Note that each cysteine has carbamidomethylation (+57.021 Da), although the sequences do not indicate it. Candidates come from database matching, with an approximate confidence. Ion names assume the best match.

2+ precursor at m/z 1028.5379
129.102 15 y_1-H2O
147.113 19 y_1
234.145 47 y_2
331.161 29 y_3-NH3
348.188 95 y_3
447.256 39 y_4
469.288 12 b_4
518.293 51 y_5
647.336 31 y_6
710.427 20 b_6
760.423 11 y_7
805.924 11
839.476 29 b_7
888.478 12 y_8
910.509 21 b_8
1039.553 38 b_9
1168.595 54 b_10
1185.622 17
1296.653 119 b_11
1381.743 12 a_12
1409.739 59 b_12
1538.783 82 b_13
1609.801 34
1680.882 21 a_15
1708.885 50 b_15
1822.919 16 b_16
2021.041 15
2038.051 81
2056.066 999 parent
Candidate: LAQRLQEAEEQIEAVNSK 0.99
Chemical formula: C86H146N26O32
Calculated mass: 2055.0596 Da
Mass error: +0.8 ppm
Cleavages seen: 13 of 17
Neutral mass: 2055.061 Da
Order not fixed by the main ion series: L1-R4, L5-Q6

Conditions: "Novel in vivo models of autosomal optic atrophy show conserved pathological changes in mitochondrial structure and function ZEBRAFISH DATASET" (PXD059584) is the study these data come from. This sample is of Danio rerio origin. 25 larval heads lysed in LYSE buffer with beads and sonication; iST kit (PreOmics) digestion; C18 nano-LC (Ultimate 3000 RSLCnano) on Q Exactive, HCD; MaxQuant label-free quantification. Recorded for this sample: material: larval heads. Digestion enzyme: trypsin. Spectrometer: Q Exactive. These are deconvoluted peaks, so an ion of higher charge, the precursor included, can appear at its 1+ m/z.